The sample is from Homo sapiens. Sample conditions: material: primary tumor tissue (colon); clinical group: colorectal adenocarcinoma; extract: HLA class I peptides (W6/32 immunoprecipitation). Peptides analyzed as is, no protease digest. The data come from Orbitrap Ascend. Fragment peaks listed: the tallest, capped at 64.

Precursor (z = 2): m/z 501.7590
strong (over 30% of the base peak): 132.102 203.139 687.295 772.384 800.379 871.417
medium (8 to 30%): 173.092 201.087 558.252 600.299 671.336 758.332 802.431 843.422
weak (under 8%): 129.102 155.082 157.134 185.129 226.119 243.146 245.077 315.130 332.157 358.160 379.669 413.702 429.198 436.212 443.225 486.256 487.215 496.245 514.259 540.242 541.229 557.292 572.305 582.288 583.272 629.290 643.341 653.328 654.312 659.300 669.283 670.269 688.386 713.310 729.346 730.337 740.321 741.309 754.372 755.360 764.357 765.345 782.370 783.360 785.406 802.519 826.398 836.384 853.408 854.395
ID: AENKDEIAL
Reliability: secure, 99%
Close rivals: none found
Modifications: none; Chemical formula: C42H71N11O17; Theoretical neutral mass: 1001.5029 Da; Cleavages seen: 7 of 8; Source protein: X-ray repair cross-complementing protein 5 (XRCC5, P13010); Position in protein: 48-56; Protein's organism: Homo sapiens; Neutral mass: 1001.503 Da; Stretches of unproven order: A1-E2
Fragment ions:
| m/z | ion |
|---|---|
| 132.10 | y1 |
| 173.09 | a2 |
| 185.13 | y2-H2O |
| 201.09 | b2 |
| 203.14 | y2 |
| 243.15 | NK internal |
| 245.08 | DE internal |
| 315.13 | b3 |
| 358.16 | DEI internal |
| 429.20 | DEIA internal |
| 436.21 | b8^2 |
| 443.23 | b4 |
| 486.26 | KDEI internal |
| 487.22 | ENKD internal |
| 540.24 | b5-H2O |
| 541.23 | b5-NH3 |
| 558.25 | b5 |
| 659.30 | a6 |
| 669.28 | b6-H2O |
| 670.27 | b6-NH3 |
| 687.30 | b6 |
| 688.39 | y6 |
| 772.38 | a7 |
| 782.37 | b7-H2O |
| 783.36 | b7-NH3 |
| 785.41 | y7-NH3 |
| 800.38 | b7 |
| 802.43 | y7 |
| 843.42 | a8 |
| 853.41 | b8-H2O |
| 854.40 | b8-NH3 |
| 871.42 | b8 |